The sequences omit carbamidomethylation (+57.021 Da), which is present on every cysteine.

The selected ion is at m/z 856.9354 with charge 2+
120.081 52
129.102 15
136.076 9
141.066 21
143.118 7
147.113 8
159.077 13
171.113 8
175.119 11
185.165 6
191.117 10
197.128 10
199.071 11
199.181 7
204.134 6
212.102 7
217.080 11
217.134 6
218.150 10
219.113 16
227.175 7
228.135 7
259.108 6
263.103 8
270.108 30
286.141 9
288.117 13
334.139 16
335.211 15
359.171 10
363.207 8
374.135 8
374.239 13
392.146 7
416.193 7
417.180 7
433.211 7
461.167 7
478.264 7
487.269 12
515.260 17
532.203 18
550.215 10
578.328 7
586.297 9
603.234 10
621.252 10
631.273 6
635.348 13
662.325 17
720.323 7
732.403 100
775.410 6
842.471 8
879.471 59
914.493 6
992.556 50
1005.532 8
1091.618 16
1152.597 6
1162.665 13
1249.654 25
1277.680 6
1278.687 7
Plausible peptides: {"ASEFDAVIFPGGFGVAK picked at isotope +1": 0.90}
Order not shown by the fragments: A1-S2, G12-F13, G14-V15
Labelled peaks: y8+ 732.403; y9+ 879.471; imm(F) 120.081; y10+ 992.556; b3-H2O+ 270.108; b2-H2O+ 141.066; b5-H2O+ 532.203; internal-PGGFGV 515.260; internal-FDA 334.139; y11+ 1091.618; y1-H2O+ 129.102; y7+ 635.348; b3+ 288.117; y12+ 1162.665; b2+ 159.077; y4+ 374.239; internal-SE 217.080; internal-SE-H2O 199.071; y2+ 218.150; internal-FPGG 359.171; b5+ 550.215; b6-H2O+ 603.234; b6+ 621.252; internal-DAV 286.141; internal-FD 263.103; y1+ 147.113; internal-AV 171.113; internal-EFD-H2O 374.135; y13+ 13C 1278.687; b7+ 720.323; internal-FDAV 433.211; y6+ 578.328; internal-AV-CO 143.118; internal-GVA 228.135; internal-PGGFG 416.193; internal-PGG 212.102; b4-H2O+ 417.180; internal-EFD 392.146; y13+ 1277.680

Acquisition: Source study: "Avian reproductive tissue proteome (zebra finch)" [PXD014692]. Sample: Taeniopygia guttata. Recorded for this sample: run type: fraction series; extract: RIPA buffer protein extract, SDS-PAGE in-gel tryptic digest. Protein digestion was performed with trypsin. The peptide ions were fragmented by HCD; the mass spectrometer was Q Exactive.